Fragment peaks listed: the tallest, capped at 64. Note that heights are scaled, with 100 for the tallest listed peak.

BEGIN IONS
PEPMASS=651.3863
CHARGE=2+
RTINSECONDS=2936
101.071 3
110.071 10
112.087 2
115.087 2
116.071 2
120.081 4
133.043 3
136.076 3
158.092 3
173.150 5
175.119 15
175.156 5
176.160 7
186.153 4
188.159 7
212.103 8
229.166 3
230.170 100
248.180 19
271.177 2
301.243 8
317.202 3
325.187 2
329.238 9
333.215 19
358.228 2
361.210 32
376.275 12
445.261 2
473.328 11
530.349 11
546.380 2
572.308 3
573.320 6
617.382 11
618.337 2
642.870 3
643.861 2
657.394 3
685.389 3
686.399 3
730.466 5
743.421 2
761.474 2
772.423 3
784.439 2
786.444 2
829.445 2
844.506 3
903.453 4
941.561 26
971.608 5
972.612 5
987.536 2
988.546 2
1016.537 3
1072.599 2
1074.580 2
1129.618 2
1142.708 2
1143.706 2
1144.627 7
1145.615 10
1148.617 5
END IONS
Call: (tmt)-MPNLSGPK(tmt) [0.50] / (tmt)-MPNISGPK(tmt) [0.50]
I/L variants: identical fragment masses.
Neutral mass: 1300.758 Da
Assignments under the best match: 230.170: whole tag, 361.210: b1, 941.561: y7, 333.215: a1, 376.275: y1, 530.349: y3, 617.382: y4, 473.328: y2, 730.466: y5, 772.423: b5, 572.308: b3, 657.394: a4, 685.389: b4, 844.506: y6, 642.870: precursor-NH3²⁺, 829.445: b6, 325.187: PNL internal
Probable second peptide in the scan: (tmt)-SQQIGC(cam)LLR, 2+, precursor 652.37. Ions: 175.119: y1, 445.261: b2, 573.320: b3, 618.337: y5, 686.399: b4, 743.421: b5, 903.453: b6, 987.536: y8, 1016.537: b7, 1129.618: b8

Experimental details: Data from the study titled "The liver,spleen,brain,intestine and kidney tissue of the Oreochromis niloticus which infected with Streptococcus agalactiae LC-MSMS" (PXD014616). The sample was obtained from Oreochromis niloticus niloticus. Nile tilapia were infected with a virulent Streptococcus agalactiae strain (HN016) or its attenuated passage-derived strain (YM001), alongside uninfected controls, to study how the pathogen causes acute meningitis. Host tissues were analysed by TMT-labelled quantitative proteomics with high-pH peptide fractionation. Conditions of this sample: fraction: 10. The peptides result from digestion with trypsin. MS2 spectra: HCD, acquired on Q Exactive.